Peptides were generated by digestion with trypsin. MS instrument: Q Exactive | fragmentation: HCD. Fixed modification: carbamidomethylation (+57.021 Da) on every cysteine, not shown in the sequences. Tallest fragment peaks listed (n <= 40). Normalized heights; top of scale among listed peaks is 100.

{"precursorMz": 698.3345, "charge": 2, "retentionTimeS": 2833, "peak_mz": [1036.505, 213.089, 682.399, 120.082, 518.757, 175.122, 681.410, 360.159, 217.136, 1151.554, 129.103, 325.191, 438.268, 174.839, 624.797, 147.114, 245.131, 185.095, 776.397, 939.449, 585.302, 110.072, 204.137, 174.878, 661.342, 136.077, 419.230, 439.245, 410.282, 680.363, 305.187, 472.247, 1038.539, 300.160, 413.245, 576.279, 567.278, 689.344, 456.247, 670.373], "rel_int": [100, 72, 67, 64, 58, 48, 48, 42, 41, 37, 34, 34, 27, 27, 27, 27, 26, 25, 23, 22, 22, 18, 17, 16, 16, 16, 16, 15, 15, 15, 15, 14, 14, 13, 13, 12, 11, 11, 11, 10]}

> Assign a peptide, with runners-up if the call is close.
FPDPYDELNTGK
Confidence: very strong

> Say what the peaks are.
1036.505 [y9] | 213.089 [PD internal] | 120.082 [immonium F] | 518.757 [y9++] | 360.159 [b3] | 217.136 [a2] | 129.103 [y1-H2O] | 624.797 [y11++] | 147.114 [y1] | 245.131 [b2] | 185.095 [PD-CO internal] | 939.449 [y8] | 204.137 [y2] | 136.077 [immonium Y] | 419.230 [y4] | 305.187 [y3]

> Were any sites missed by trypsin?
Missed sites: 0.

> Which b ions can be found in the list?
b2 and b3.

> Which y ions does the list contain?
y1, y2, y3, y4, y8, y9 and y11.